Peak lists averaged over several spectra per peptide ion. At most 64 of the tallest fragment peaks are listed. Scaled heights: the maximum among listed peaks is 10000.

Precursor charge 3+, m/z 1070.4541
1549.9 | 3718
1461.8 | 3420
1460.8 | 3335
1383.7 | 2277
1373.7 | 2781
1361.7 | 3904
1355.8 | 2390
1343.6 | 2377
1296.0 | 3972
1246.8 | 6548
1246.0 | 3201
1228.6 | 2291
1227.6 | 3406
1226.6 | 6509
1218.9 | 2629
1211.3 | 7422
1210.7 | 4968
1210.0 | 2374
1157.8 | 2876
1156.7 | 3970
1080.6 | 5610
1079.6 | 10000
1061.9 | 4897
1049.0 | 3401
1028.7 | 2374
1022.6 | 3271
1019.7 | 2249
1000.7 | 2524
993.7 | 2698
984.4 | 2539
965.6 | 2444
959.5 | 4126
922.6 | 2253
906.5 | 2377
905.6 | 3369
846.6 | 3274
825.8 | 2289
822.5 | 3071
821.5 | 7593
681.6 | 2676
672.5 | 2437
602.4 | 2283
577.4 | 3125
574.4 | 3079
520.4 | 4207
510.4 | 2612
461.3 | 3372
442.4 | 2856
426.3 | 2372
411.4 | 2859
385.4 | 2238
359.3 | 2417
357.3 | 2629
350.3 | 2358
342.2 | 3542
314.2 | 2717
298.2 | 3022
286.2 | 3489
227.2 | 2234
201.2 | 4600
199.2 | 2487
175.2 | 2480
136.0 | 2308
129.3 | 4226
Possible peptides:
1) EGMGGGGGM(ox)HDPFDIFQSFFGGGSPFGGGGSSR - 0.50
2) EGM(ox)GGGGGMHDPFDIFQSFFGGGSPFGGGGSSR - 0.40
Ions assigned (first sequence):
y1: 175.2
b4-H2O: 357.3
y9²⁺: 411.4
y6: 520.4
y7: 577.4
b14-H2O²⁺: 672.5
b14²⁺: 681.6
y9: 821.5
y9+i: 822.5
y11: 965.6
y12: 1022.6
y13: 1079.6
y13+i: 1080.6
y14: 1226.6
y14+i: 1227.6
b14-H2O: 1343.6
y15-H2O: 1355.8
b14: 1361.7
y15: 1373.7
y16: 1460.8
y16+i: 1461.8

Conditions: The sample was prepared from Zea mays. Fragmentation mode: HCD. Fragments were measured at unit resolution, so match them within 0.5 m/z.